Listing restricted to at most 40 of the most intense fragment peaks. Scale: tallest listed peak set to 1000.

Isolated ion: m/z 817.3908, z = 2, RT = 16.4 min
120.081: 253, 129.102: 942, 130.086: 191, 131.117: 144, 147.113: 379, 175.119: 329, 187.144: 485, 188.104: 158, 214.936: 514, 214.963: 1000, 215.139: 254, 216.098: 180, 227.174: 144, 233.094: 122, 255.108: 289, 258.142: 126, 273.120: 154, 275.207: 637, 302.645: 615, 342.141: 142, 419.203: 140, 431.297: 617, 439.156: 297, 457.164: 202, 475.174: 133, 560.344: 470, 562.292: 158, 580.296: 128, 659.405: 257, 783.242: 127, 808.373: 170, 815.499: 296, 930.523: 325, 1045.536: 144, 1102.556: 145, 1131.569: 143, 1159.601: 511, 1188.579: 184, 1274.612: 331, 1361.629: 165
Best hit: GGTGSDGGDDGVVEGVKK 99%
Matched intensity: 58% | Bonds covered: 13 of 17 | Source protein: Uncharacterized protein (LOC100827723, I1IQE0) | Position in protein: 106-123 | Taxon: Brachypodium distachyon | Precursor neutral mass: 1632.767 Da | Specificity: one end was not made by the enzyme | Stretches of unproven order: G1-T3, G11-V12, G15-V16
Annotation:
- 129.102: y1-H2O
- 130.086: y1-NH3
- 147.113: y1
- 188.104: a3
- 216.098: b3
- 255.108: b4-H2O
- 273.120: b4
- 275.207: y2
- 342.141: b5-H2O
- 431.297: y4
- 457.164: b6-H2O
- 475.174: b6
- 560.344: y5
- 580.296: y12++
- 659.405: y6
- 808.373: precursor-H2O++
- 815.499: y8
- 930.523: y9
- 1045.536: y10
- 1102.556: y11
- 1159.601: y12
- 1274.612: y13
- 1361.629: y14

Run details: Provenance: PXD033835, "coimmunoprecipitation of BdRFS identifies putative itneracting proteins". The sample was sourced from Brachypodium distachyon. Protease for the digest: trypsin. The peptide ions were fragmented by HCD; the mass spectrometer was Q Exactive HF.